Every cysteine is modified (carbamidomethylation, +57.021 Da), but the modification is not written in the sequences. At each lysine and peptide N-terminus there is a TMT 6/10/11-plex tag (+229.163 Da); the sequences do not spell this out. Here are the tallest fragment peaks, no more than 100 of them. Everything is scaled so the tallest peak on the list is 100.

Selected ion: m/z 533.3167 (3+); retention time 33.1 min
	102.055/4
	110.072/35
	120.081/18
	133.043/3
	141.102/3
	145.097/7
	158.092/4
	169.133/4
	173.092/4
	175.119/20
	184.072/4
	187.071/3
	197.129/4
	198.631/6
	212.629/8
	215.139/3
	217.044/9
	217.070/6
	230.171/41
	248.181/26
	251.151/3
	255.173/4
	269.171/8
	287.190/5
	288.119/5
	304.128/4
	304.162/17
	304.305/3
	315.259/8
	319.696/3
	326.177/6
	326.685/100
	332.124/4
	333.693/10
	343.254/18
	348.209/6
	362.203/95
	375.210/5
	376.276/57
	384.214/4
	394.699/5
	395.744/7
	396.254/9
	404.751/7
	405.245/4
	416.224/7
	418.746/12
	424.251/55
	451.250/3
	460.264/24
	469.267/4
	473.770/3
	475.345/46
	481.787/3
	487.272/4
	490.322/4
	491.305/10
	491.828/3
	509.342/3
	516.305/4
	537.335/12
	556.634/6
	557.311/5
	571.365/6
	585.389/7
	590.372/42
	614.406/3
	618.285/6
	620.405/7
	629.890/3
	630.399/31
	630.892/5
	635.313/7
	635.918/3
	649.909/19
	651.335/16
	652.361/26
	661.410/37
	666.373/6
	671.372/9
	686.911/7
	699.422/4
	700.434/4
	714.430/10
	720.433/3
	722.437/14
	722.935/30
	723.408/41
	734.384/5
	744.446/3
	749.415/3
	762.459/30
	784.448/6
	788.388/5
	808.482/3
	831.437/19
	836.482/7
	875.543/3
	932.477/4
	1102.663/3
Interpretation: GHLDALTADVK (0.99)
Mods: only the fixed ones | Source protein: Nuclear pore complex protein Nup107 (Nup107, P52590) | Protein positions: 805-815 | Taxon: Rattus norvegicus
Peaks accounted for: 326.685 = b4^2+; 362.203 = b5^2+; 376.276 = y1; 424.251 = b2; 475.345 = y2; 590.372 = y3; 230.171 = intact tag; 661.410 = y4; 110.072 = Imm-H; 762.459 = y5; 652.361 = b4; 460.264 = b7-H2O^2+; 537.335 = b3; 418.746 = b6^2+; 396.254 = a2; 269.171 = b3^2+; 212.629 = b2^2+; 145.097 = internal TA-CO; 836.482 = b6; 288.119 = internal TAD; 287.190 = b1; 173.092 = internal TA; 469.267 = b7^2+; 197.129 = internal LT-H2O; 187.071 = internal DA; 215.139 = internal LT; 744.446 = y5-H2O; 251.151 = internal HL; 875.543 = y6; 509.342 = a3

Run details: Taxonomy: Rattus norvegicus. Experimental condition: material: adenohypophysis; multiplexed conditions: negative control and GnRH (gonadorelin) treated. Proteolytic enzyme: trypsin. MS2 spectra: HCD, acquired on Q Exactive HF.